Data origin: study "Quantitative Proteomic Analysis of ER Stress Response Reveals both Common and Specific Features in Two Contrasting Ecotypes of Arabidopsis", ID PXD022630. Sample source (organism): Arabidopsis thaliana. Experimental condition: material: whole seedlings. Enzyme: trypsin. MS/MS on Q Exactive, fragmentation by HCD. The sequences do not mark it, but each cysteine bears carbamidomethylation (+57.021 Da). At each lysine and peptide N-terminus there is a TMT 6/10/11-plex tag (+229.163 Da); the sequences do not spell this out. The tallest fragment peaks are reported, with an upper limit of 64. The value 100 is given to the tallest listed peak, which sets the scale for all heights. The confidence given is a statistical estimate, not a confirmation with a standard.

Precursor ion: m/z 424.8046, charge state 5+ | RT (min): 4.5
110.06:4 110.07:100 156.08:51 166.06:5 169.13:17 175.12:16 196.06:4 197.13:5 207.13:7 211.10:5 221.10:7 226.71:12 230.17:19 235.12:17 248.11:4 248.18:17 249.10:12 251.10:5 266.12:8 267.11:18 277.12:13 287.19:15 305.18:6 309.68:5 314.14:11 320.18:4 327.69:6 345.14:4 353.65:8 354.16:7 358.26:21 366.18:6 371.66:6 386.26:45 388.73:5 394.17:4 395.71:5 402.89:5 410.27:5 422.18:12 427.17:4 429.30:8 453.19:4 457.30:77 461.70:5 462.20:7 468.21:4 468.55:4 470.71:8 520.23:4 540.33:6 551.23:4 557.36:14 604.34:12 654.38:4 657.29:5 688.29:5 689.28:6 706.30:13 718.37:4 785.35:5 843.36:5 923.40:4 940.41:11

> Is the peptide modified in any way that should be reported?
Yes, this peptide carries oxidation on M4.

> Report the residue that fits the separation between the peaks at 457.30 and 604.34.
They sit 147.04 apart, and that matches methionine (M) with oxidation (residue mass 147.04).

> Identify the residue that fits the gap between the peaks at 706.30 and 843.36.
Subtraction gives 137.06, which matches the residue mass of histidine (H) (137.06).

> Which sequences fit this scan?
GVAM[Oxidation]NPVEHPHGGGNHQH (99%)

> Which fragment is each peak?
m/z 110.07: H immonium
m/z 156.08: y1
m/z 169.13: int PV-CO
m/z 197.13: int PV
m/z 207.13: int HP-CO
m/z 211.10: y3²⁺
m/z 230.17: whole tag
m/z 235.12: int HP
m/z 266.12: y2-H2O
m/z 267.11: y2-NH3
m/z 287.19: b1
m/z 314.14: y9³⁺
m/z 345.14: y7-NH3²⁺
m/z 353.65: y7²⁺
m/z 354.16: y7²⁺ isotope
m/z 358.26: a2
m/z 366.18: int VEH
m/z 386.26: b2
m/z 422.18: y8²⁺
m/z 429.30: a3
m/z 457.30: b3
m/z 462.20: y9-NH3²⁺
m/z 468.21: y13³⁺
m/z 468.55: y13³⁺ isotope
m/z 470.71: y9²⁺
m/z 520.23: int PHGGGN
m/z 540.33: b4-CH4SO
m/z 604.34: b4
m/z 654.38: b5-CH4SO
m/z 689.28: y7-NH3
m/z 706.30: y7
m/z 718.37: b5
m/z 843.36: y8
m/z 923.40: y9-NH3
m/z 940.41: y9

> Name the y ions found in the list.
y1, y3, y7, y8, y9 and y13.

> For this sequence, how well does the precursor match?
Theory gives m/z 424.8067; the error is then -4.8 ppm.

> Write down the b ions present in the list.
b1, b2, b3, b4 and b5.

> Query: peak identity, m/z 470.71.
m/z 470.71 is y9²⁺: the last 9 residues (PHGGGNHQH), charge 2+.